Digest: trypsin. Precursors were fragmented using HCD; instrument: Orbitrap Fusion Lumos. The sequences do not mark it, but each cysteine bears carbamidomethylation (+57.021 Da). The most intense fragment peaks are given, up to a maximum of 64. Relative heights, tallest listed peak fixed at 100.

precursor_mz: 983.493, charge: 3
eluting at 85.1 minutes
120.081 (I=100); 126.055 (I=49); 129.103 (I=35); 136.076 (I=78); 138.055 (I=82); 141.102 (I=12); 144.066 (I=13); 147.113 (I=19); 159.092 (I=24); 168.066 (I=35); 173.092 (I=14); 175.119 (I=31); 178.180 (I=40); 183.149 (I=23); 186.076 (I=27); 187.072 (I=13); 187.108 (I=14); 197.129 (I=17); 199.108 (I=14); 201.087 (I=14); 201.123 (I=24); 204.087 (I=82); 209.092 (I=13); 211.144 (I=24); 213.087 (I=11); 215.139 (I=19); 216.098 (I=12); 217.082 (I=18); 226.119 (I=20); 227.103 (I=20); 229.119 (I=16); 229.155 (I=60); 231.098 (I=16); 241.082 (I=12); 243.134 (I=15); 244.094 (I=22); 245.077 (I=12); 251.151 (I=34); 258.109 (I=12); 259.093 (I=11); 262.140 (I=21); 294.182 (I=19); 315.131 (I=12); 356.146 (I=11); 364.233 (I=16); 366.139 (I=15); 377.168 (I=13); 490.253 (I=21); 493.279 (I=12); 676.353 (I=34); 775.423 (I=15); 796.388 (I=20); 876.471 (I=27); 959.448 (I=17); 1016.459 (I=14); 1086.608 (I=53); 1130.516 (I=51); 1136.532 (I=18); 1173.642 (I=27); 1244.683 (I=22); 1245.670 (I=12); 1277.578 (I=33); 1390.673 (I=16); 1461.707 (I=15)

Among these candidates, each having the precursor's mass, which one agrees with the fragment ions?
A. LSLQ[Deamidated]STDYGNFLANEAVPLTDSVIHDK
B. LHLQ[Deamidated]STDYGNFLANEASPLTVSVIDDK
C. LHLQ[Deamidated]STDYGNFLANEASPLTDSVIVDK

Final answer: B, LHLQ[Deamidated]STDYGNFLANEASPLTVSVIDDK.

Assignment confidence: 98%
Peak annotations:
* 120.081 = imm F
* 129.103 = y1-H2O
* 136.076 = imm Y
* 147.113 = y1
* 173.092 = int. EA-CO
* 183.149 = int. PL-CO
* 187.108 = int. VS
* 197.129 = int. LT-H2O
* 201.087 = int. EA
* 201.123 = int. TV
* 211.144 = int. PL
* 215.139 = int. LT
* 216.098 = int. NE-CO
* 217.082 = int. Q[Deamidated]S
* 229.119 = int. ID
* 243.134 = int. LQ[Deamidated]
* 244.094 = int. NE
* 251.151 = b2
* 262.140 = y2
* 315.131 = int. ANE
* 364.233 = b3
* 377.168 = y3
* 490.253 = y4
* 493.279 = b4
* 676.353 = y6
* 775.423 = y7
* 796.388 = b7
* 876.471 = y8
* 959.448 = b8
* 1086.608 = y10
* 1130.516 = b10
* 1173.642 = y11
* 1244.683 = y12
* 1277.578 = b11
* 1390.673 = b12
* 1461.707 = b13